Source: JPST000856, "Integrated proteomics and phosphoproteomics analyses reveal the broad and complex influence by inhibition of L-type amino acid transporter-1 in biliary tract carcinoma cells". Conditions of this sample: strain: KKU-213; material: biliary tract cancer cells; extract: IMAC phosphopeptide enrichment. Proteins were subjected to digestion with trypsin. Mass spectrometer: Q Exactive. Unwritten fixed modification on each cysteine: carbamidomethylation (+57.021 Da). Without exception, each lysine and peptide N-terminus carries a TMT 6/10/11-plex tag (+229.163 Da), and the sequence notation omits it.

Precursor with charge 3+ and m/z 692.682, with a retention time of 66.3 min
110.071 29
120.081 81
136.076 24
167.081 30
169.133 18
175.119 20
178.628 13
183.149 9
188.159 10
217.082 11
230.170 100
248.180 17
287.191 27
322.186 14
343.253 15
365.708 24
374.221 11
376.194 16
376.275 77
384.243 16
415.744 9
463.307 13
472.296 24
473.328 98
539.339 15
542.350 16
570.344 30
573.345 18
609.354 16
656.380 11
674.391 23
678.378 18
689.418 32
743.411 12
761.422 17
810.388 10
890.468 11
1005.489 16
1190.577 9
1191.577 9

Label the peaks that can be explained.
[(376.275, "y1 +K"), (473.328, "y2 +P"), (343.253, "b1 +I"), (472.296, "b2 +E"), (573.345, "b3 +T"), (674.391, "b4 +T"), (761.422, "b5 +S"), (890.468, "b6 +E"), (1005.489, "b7 +D"), (1190.577, "b9 +GQ"), (542.350, "y3-H3PO4"), (689.418, "y4-H3PO4"), (656.380, "b4-H2O"), (743.411, "b5-H2O"), (217.082, "int SE"), (120.081, "F immonium"), (230.170, "intact tag"), (1191.577, "b9 13C")]

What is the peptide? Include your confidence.
IETTSEDGQVFS(ph)PK (near certain)